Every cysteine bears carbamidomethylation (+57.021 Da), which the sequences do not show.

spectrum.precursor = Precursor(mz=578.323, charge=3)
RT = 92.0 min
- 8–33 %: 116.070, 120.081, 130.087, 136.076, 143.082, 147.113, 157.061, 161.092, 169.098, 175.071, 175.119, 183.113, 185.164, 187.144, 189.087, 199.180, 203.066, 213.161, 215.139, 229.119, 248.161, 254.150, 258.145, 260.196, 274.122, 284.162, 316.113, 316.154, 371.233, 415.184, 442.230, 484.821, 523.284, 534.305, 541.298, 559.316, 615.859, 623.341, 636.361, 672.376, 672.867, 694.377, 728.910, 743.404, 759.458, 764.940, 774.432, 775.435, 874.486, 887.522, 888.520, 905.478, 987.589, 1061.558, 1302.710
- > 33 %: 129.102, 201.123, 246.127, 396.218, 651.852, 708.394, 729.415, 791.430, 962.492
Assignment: STLSAVLVGNPAFEVTK
Match probability: 99%
Also possible: n/a
Modified residues: none | Monoisotopic mass: 1731.9407 Da | Share of listed intensity explained: 38% | Cleavages seen: 9 of 16 | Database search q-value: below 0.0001 | Organism: Bacteroides intestinalis | Measured neutral mass: 1731.947 Da
Identified fragments: y2-NH3 2+ 116.07; F immonium 120.08; y1-H2O 129.10; y1-NH3 130.09; y1 147.11; a2 161.09; b2 189.09; y2 248.16; int(SAV) 258.15; b3-H2O 284.16; y7 2+ 396.22; b5-H2O 442.23; b6-H2O 541.30; y5 623.34; y6 694.38; y7 791.43; y8 905.48; y9 962.49; y10 1061.56

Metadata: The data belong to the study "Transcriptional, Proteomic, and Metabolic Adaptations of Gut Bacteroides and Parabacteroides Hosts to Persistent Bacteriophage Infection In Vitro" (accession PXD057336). enzyme=trypsin. Tandem mass spectra were obtained on Orbitrap Exploris 480 by means of HCD fragmentation.